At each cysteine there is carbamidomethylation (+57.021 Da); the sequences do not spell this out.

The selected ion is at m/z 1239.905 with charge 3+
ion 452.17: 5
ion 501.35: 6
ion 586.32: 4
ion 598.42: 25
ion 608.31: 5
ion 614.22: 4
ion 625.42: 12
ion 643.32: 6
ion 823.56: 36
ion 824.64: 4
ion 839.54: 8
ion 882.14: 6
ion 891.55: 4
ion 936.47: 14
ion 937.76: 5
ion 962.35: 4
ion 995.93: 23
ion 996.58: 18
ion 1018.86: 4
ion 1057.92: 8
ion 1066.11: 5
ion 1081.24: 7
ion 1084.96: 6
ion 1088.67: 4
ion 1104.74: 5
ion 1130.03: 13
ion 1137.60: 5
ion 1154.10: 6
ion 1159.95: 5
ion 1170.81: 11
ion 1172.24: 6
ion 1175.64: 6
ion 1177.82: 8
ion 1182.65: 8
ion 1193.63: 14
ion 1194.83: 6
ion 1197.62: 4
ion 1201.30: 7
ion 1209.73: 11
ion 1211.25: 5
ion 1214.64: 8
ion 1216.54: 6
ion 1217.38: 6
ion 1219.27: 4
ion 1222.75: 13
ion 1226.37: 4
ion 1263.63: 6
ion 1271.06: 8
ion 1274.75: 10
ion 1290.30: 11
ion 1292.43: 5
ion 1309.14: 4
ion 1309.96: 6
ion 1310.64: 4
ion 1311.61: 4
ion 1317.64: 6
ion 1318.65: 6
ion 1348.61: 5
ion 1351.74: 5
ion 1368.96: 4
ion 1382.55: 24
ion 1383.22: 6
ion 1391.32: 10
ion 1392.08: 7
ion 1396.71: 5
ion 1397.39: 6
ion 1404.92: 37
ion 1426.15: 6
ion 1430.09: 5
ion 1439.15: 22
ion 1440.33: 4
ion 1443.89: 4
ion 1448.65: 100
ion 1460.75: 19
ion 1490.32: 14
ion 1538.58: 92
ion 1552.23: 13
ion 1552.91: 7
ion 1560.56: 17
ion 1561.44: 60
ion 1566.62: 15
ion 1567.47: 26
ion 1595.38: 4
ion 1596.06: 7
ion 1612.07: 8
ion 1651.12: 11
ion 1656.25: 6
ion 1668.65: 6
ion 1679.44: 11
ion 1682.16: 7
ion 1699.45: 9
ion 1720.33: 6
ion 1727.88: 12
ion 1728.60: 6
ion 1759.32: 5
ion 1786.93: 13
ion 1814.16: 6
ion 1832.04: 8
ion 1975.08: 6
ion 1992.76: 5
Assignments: none made
Ranked matches: not identified

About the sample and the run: The specimen is from Mus musculus. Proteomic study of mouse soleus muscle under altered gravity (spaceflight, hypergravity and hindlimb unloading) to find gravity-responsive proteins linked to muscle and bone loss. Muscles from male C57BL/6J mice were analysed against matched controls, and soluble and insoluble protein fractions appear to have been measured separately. Recorded for this sample: strain: C57BL/6J; material: soleus muscle; treatment: hypergravity. Enzyme used for proteolysis: trypsin. The experiment used LTQ Orbitrap Elite as its mass spectrometer. Fragment m/z values are accurate only to about 0.5.